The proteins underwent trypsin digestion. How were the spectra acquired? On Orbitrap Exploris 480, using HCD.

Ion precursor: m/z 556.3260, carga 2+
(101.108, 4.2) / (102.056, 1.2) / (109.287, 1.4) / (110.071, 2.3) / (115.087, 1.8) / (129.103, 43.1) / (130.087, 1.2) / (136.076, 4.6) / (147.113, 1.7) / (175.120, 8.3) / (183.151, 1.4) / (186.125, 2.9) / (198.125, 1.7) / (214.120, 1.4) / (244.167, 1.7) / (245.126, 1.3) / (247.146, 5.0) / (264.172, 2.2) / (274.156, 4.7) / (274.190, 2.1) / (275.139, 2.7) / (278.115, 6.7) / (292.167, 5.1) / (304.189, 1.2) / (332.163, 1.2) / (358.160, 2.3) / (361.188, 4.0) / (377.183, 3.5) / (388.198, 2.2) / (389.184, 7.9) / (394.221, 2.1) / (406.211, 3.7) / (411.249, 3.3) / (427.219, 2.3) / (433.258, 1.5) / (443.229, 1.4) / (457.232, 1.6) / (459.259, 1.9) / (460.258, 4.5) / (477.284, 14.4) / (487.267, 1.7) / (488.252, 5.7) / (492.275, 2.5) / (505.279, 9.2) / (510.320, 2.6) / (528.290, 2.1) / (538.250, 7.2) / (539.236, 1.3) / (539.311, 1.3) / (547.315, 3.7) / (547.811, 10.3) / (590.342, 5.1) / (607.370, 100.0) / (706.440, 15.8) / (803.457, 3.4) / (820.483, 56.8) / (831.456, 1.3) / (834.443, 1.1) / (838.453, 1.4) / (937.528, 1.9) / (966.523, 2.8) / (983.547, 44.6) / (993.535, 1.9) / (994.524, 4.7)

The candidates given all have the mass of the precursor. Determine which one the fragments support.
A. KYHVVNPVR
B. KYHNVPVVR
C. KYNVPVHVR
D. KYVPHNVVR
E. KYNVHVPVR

Candidate C, KYNVPVHVR. For the b and y ions, the match counts are 9 for A, 8 for B, 15 for C, 8 for D and 13 for E.

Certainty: 99%
Ion assignments: 101.108 -> a1 | 110.071 -> immonium H | 136.076 -> immonium Y | 175.120 -> y1 | 186.125 -> internal NV-CO | 214.120 -> internal NV | 247.146 -> y4-NH3 2+ | 264.172 -> a2 | 274.156 -> b2-H2O | 274.190 -> y2 | 275.139 -> b2-NH3 | 278.115 -> internal YN | 292.167 -> b2 | 304.189 -> y5 2+ | 377.183 -> internal YNV | 388.198 -> b3-H2O | 389.184 -> b3-NH3 | 394.221 -> y3-NH3 | 406.211 -> b3 | 411.249 -> y3 | 433.258 -> internal VPVH | 477.284 -> a4 | 487.267 -> b4-H2O | 488.252 -> b4-NH3 | 492.275 -> y8 2+ | 505.279 -> b4 | 510.320 -> y4 | 547.315 -> precursor-H2O 2+ | 547.811 -> precursor-NH3 2+ | 590.342 -> y5-NH3 | 607.370 -> y5 | 706.440 -> y6 | 803.457 -> y7-NH3 | 820.483 -> y7 | 838.453 -> b7 | 937.528 -> b8 | 966.523 -> y8-NH3 | 983.547 -> y8